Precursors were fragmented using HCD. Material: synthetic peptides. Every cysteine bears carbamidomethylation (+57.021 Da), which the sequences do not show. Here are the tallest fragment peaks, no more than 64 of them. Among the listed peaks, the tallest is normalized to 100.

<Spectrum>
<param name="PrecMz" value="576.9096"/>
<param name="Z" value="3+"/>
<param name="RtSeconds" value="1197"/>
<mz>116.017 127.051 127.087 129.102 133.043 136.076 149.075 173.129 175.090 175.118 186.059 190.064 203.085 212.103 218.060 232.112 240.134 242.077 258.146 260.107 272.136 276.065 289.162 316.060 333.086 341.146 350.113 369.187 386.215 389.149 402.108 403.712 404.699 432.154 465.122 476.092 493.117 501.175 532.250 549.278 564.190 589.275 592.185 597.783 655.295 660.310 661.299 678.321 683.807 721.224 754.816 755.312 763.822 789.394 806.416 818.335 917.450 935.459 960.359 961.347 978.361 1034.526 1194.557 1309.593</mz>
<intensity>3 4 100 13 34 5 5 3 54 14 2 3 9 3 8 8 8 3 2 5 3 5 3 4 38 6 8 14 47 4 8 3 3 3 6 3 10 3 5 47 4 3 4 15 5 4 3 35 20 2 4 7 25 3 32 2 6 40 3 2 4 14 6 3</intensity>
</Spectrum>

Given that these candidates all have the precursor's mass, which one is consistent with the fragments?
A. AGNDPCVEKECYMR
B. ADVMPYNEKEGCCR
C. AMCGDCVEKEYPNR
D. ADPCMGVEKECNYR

C

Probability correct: 0.99
Peak annotations: 133.043 is Imm-C(cam) | 136.076 is Imm-Y | 175.090 is a2+ | 175.118 is y1+ | 190.064 is int(CG-CO) | 203.085 is b2+ | 212.103 is int(PN) | 218.060 is int(CG) | 232.112 is int(CV-CO) | 240.134 is int(EK-H2O) | 258.146 is int(EK) | 260.107 is int(CV) | 272.136 is y2-NH3+ | 276.065 is int(DC) | 289.162 is y2+ | 333.086 is int(CGD) | 369.187 is y3-NH3+ | 386.215 is y3+ | 389.149 is int(CVE) | 403.712 is y6++ | 432.154 is int(GDCV) | 493.117 is int(CGDC) | 532.250 is y4-NH3+ | 549.278 is y4+ | 589.275 is y9-NH3++ | 597.783 is y9++ | 655.295 is y10++ | 660.310 is y5-H2O+ | 661.299 is y5-NH3+ | 678.321 is y5+ | 683.807 is y11++ | 754.816 is y12-H2O++ | 755.312 is y12-NH3++ | 763.822 is y12++ | 789.394 is y6-NH3+ | 806.416 is y6+ | 917.450 is y7-H2O+ | 935.459 is y7+ | 1034.526 is y8+ | 1194.557 is y9+ | 1309.593 is y10+